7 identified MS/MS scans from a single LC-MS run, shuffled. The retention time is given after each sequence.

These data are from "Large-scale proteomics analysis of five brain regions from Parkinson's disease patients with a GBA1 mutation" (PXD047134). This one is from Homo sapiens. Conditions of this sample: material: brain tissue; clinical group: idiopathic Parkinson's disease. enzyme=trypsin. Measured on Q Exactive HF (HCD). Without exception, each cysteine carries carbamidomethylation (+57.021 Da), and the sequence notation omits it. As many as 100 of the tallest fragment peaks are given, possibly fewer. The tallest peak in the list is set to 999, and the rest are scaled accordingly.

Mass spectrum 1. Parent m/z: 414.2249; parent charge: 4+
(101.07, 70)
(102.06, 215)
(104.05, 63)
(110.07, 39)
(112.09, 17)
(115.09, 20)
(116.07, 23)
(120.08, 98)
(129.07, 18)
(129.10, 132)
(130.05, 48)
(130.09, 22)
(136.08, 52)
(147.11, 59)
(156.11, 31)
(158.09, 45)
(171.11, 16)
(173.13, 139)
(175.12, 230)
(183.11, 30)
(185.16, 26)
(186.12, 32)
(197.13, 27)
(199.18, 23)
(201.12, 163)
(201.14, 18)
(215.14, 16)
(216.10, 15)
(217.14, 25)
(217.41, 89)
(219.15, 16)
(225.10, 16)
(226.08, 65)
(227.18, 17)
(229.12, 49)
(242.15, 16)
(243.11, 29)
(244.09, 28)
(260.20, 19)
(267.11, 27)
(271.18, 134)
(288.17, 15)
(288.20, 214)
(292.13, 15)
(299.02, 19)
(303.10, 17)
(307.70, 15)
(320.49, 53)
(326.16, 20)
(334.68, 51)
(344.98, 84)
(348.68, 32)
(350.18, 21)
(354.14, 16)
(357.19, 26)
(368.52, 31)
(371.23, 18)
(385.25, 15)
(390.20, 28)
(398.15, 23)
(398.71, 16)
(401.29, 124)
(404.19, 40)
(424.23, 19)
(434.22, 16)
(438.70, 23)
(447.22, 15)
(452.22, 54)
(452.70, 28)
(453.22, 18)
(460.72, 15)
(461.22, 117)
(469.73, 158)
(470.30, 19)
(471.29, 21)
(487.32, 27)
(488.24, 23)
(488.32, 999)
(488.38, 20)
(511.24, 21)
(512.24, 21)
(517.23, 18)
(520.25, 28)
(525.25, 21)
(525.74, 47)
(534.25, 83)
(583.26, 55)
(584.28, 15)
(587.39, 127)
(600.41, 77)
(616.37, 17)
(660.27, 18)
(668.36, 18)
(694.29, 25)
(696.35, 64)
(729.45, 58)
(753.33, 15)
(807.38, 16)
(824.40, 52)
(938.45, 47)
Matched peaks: y_4 at 488.32, y_1 at 175.12, Imm-E at 102.06, y_2 at 288.20, internal SI at 201.12, b_8 2+ at 469.73, internal SI-CO at 173.13, y_2-NH3 at 271.18, y_5 at 587.39, y_3 at 401.29, b_8-NH3 2+ at 461.22, b_9 2+ at 534.25, Imm-Q at 101.07, internal NE-H2O at 226.08, b_6 at 696.35, Imm-M at 104.05, b_4 at 452.22, b_7 at 824.40, internal EV at 229.12, b_9-NH3 2+ at 525.74, b_8 at 938.45, y_1-NH3 at 158.09, b_7-NH3 2+ at 404.19, Imm-H at 110.07, b_2 at 186.12, b_6 2+ at 348.68, internal SI-H2O at 183.11, internal QN at 243.11, internal NE at 244.09, internal EH at 267.11, internal EHM at 398.15, internal IL-CO at 199.18, y_4-NH3 at 471.29, internal EHMI at 511.24, b_9-H2O 2+ at 525.25, a_4 at 424.23, y_3 2+ at 201.14, Imm-R-NH3 at 112.09, internal IL at 227.18, internal IQ at 242.15, b_4-H2O at 434.22, b_7-NH3 at 807.38, internal NE-CO at 216.10, b_5 2+ at 292.13, b_8-H2O 2+ at 460.72
ID: GKEHMIQNEVSILR (very high, 98%)
RT (min): 80.6

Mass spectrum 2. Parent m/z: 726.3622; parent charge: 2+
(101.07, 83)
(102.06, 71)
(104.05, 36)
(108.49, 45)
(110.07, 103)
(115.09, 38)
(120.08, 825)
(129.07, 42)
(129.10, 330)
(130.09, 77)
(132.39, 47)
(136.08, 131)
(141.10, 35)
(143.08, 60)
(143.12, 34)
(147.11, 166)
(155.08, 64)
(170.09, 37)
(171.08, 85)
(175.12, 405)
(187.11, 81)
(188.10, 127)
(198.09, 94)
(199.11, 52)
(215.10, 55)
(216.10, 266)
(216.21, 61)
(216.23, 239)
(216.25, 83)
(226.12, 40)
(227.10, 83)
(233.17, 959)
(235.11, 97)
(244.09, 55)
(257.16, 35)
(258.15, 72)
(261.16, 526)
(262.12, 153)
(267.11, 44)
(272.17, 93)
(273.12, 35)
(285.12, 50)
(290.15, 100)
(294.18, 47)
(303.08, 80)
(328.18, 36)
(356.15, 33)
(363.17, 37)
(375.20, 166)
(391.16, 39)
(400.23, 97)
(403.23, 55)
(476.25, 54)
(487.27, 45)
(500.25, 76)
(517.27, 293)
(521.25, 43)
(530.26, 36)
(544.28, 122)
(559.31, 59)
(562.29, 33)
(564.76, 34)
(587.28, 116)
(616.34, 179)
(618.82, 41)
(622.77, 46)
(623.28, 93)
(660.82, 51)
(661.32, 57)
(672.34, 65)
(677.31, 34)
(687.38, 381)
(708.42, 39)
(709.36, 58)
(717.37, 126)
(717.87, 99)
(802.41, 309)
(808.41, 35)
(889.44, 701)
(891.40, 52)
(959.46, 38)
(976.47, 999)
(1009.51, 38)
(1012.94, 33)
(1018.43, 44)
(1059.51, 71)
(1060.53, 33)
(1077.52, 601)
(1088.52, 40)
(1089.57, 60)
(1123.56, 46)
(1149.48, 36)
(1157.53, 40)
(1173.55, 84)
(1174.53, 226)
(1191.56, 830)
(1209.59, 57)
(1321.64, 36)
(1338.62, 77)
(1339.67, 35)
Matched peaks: y_9 at 976.47, a_2 at 233.17, y_11 at 1191.56, Imm-F at 120.08, y_8 at 889.44, y_10 at 1077.52, b_2 at 261.16, y_1 at 175.12, y_6 at 687.38, y_7 at 802.41, y_4 at 517.27, internal NT at 216.10, y_11-NH3 at 1174.53, y_5 at 616.34, b_3 at 375.20, internal FN at 262.12, internal NT-CO at 188.10, y_11-H2O 2+ at 587.28, y_2 at 290.15, internal NT-H2O at 198.09, y_11-H2O at 1173.55, y_12 at 1338.62, y_4-NH3 at 500.25, y_10-H2O at 1059.51, y_12-H2O 2+ iso1 at 661.32, y_3 at 403.23, b_4 at 476.25, y_12-H2O 2+ at 660.82, internal FNT at 363.17, y_10-H2O 2+ at 530.26, y_2-NH3 at 273.12
ID: LFNTSSDAVNLDR (very high, 99%)
RT (min): 92.1

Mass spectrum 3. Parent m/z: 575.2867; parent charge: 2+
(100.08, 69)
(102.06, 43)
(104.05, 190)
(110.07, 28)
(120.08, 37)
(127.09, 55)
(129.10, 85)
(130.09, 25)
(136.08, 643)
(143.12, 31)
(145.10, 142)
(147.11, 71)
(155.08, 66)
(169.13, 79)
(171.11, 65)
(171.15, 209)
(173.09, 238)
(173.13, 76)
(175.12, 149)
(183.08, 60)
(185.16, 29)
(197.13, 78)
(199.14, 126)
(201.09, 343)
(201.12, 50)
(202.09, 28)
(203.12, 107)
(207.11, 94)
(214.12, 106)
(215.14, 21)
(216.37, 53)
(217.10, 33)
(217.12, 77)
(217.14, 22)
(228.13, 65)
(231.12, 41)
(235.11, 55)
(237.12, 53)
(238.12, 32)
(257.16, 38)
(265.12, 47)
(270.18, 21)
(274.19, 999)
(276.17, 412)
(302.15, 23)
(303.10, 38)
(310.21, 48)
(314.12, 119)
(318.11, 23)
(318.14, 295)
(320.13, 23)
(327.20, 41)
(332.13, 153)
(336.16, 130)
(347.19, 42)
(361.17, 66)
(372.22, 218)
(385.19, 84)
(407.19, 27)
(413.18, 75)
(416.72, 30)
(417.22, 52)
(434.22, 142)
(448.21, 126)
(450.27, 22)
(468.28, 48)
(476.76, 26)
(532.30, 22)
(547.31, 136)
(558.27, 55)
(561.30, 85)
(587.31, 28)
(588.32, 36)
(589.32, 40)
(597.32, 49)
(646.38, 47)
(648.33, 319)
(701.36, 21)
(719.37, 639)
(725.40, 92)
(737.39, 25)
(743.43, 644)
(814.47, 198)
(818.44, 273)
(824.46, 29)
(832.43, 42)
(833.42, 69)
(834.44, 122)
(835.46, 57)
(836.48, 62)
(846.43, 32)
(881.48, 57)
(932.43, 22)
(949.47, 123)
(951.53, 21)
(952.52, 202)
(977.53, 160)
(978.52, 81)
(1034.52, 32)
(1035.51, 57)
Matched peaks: y_7 at 719.37, y_2 at 276.17, b_2 at 201.09, y_6 at 648.33, y_8 at 818.44, a_2 at 173.09, Imm-M at 104.05, b_3 at 332.13, y_1 at 175.12, y_4 at 448.21, y_9 at 949.47, b_3-H2O at 314.12, y_5 at 561.30, b_4-H2O at 413.18, b_2-H2O at 183.08, a_1 at 102.06, internal AMV at 302.15, y_7-H2O at 701.36
ID: EAMVASLGDTR (high, 90%)
RT (min): 67.4

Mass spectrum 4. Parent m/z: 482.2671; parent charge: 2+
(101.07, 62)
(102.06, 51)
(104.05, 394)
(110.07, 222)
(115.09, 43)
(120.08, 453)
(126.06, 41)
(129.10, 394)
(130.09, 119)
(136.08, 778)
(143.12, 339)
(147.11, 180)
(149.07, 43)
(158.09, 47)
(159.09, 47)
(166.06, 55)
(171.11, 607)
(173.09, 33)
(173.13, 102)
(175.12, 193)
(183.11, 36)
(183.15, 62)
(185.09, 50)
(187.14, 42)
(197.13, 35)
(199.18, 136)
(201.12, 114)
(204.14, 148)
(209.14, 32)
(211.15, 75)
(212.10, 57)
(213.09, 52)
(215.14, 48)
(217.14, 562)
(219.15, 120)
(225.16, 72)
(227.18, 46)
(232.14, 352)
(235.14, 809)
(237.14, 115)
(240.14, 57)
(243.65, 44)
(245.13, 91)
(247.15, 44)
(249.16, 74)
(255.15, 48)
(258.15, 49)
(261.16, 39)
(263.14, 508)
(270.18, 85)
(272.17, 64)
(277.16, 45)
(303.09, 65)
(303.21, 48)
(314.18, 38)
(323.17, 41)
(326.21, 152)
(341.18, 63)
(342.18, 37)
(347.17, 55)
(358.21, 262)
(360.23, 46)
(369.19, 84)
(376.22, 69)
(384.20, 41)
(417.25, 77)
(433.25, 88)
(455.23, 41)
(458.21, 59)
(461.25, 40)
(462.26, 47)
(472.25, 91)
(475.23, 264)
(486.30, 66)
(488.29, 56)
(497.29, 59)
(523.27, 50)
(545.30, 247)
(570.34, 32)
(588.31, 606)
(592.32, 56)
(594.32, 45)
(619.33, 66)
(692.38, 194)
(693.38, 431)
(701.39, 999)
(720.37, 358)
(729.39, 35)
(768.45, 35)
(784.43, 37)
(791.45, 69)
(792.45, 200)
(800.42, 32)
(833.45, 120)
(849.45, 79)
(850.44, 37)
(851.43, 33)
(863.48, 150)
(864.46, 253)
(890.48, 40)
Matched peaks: y_6 at 701.39, a_2 at 235.14, Imm-Y at 136.08, y_5 at 588.31, b_2 at 263.14, y_2 at 232.14, y_4 at 475.23, b_3-H2O at 358.21, y_7 at 864.46, y_1 at 175.12, b_2-H2O at 245.13, b_3 at 376.22, Imm-Q at 101.07, y_3 at 347.17, y_1-NH3 at 158.09
ID: VYLLQDGR (very high, 99%)
RT (min): 72.2

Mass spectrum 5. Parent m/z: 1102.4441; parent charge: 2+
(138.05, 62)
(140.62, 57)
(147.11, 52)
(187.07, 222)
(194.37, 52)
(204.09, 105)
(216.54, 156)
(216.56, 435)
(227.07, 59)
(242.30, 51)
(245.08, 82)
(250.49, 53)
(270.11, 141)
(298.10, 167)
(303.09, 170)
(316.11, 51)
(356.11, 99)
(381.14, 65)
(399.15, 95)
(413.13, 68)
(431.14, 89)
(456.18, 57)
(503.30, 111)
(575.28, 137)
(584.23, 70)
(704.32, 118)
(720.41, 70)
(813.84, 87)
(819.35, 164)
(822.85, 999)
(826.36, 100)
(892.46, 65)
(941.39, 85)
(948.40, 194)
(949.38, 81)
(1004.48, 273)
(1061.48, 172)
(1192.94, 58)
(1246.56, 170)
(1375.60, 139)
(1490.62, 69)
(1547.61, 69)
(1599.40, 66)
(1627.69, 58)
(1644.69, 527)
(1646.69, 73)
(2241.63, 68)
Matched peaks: y_15 2+ at 822.85, y_15 at 1644.69, internal EG at 187.07, y_8 at 948.40, y_9 at 1061.48, y_11 at 1246.56, internal EGE-H2O at 298.10, y_7 at 819.35, internal PGD at 270.11, y_12 at 1375.60, y_5 at 575.28, y_6 at 704.32, b_3-H2O at 356.11, internal EPGD at 399.15, b_4 at 431.14, y_15-H2O 2+ at 813.84, b_2 at 245.08, internal PGDEGQ at 584.23, y_13 at 1490.62, b_4-H2O at 413.13, b_2-H2O at 227.07, y_15-NH3 at 1627.69, internal PGDEG at 456.18, y_1 at 147.11, internal EGE at 316.11
ID: EDEGEPGDEGQLEDEGNQEK (very high, 99%)
RT (min): 49.1

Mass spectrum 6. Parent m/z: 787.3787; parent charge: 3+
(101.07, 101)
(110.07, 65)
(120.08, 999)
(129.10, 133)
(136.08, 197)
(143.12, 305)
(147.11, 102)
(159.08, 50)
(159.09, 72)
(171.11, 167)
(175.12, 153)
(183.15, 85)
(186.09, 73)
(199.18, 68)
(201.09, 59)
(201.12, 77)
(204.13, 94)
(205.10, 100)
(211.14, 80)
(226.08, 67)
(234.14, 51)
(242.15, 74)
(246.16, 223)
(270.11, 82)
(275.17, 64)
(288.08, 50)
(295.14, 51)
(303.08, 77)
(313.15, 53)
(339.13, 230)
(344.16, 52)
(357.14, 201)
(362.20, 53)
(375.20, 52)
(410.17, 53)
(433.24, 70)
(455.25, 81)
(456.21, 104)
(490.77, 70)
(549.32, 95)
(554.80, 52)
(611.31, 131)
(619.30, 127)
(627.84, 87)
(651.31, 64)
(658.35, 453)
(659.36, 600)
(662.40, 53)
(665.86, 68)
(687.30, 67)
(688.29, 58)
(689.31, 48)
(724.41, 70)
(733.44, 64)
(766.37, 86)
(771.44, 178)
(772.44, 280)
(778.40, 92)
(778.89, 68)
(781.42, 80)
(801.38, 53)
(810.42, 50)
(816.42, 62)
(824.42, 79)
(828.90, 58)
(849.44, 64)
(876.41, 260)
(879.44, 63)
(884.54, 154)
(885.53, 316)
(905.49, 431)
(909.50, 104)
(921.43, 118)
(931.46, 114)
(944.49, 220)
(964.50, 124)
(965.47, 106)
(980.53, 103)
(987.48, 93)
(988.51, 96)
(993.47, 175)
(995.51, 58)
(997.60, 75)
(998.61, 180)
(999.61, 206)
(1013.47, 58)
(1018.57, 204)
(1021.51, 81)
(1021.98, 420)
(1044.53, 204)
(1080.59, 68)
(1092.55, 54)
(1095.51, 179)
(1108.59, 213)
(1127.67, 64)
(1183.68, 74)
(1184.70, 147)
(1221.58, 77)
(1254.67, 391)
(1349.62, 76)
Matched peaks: Imm-F at 120.08, y_20 2+ at 1021.98, a_2 at 143.12, y_21 2+ at 1095.51, y_19 2+ at 993.47, b_2 at 171.11, y_1-H2O at 129.10, y_7 at 619.30, y_17 2+ at 921.43, y_1 at 147.11, Imm-Q at 101.07, y_2 at 204.13, y_8 at 766.37, y_5 at 433.24, b_8-NH3 at 687.30, y_3 at 275.17, y_20-NH3 2+ at 1013.47, y_15 2+ at 828.90, y_4 at 362.20, b_4 at 375.20
ID: GLFGGSGQTFDREELFGEASAGK (very high, 99%)
Apparently also in the isolation window: VGRPSNIGQAQPIIDQLAEEAR, charge 3, m/z 788.09; its peaks: y_1 at 175.12, y_2 at 246.16, b_7 at 724.41, y_7 at 816.42, b_10 at 980.53, y_9 at 1044.53, b_11 at 1108.59, y_11 at 1254.67
RT (min): 132.7

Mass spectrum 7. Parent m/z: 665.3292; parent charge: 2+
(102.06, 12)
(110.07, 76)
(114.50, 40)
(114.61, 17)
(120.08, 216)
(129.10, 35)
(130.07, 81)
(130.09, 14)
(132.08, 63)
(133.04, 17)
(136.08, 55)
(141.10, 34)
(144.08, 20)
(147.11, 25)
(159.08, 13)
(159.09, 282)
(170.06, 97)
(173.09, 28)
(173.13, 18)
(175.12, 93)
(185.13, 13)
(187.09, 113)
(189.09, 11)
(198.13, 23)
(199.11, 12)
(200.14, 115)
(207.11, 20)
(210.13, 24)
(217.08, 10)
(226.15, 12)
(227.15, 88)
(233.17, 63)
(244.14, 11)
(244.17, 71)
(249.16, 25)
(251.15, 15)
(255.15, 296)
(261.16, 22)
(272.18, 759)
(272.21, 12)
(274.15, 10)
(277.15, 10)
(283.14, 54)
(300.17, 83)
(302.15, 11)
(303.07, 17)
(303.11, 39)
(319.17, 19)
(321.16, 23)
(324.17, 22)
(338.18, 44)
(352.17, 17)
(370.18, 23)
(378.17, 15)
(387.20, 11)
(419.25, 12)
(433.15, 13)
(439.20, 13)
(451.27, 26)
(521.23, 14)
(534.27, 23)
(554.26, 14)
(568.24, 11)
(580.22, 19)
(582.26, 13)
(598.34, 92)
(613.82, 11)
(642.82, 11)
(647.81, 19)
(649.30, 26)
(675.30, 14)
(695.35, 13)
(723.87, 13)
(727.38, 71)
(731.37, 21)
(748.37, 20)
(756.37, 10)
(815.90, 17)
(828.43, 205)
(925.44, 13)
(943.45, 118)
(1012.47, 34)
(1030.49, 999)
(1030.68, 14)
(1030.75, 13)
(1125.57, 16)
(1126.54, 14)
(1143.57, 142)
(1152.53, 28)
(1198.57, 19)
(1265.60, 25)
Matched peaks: y_8 at 1030.49, a_2 at 272.18, Imm-W at 159.09, Imm-F at 120.08, y_6 at 828.43, y_9 at 1143.57, y_7 at 943.45, y_1 at 175.12, y_4 at 598.34, b_2 at 300.17, y_5 at 727.38, internal FI-CO at 233.17, Imm-Y at 136.08, y_2 at 338.18, y_8-H2O at 1012.47, y_3 at 451.27, internal IY-CO at 249.16, y_2-NH3 at 321.16, internal FI at 261.16, y_9-H2O at 1125.57, internal TEF at 378.17, y_9-NH3 at 1126.54, y_7-H2O at 925.44, Imm-E at 102.06, internal DT-CO at 189.09, b_3 at 387.20, internal DT at 217.08, internal IY at 277.15
ID: WISDTEFIYR (very high, 99%)
RT (min): 126.7